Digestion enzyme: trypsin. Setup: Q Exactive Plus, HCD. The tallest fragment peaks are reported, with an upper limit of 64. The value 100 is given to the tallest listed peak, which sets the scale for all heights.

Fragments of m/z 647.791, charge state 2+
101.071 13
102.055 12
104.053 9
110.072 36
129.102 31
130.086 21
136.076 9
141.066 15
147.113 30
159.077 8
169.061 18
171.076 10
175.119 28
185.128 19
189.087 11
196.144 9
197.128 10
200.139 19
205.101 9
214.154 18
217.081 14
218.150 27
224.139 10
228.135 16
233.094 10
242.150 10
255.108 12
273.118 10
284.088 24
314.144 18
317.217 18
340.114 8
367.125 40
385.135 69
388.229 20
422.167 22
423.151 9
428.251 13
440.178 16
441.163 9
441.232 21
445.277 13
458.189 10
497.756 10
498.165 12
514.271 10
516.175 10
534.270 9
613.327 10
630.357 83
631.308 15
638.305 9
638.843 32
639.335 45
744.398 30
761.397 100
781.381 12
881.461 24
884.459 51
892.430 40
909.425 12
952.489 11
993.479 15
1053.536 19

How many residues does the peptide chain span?
12 residues.

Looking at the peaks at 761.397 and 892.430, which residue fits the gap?
Here the gap is 131.033, a match for methionine (M) with its residue mass of 131.040.

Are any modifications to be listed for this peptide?
No modifications to list.

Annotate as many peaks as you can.
147.113	y1 +K
218.150	y2 +A
317.217	y3 +V
445.277	y4 +Q
630.357	y6 +GQ
761.397	y7 +M
892.430	y8 +M
993.479	y9 +T
129.102	y1-H2O
130.086	y1-NH3
200.139	y2-H2O
428.251	y4-NH3
613.327	y6-NH3
169.061	b2-H2O
284.088	b3-H2O
385.135	b4-H2O
516.175	b5-H2O
102.055	a1
159.077	a2
314.144	int(GQQ)
101.071	Q immonium
104.053	M immonium

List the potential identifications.
EGDTMMGQQVAK
Match confidence: 0.99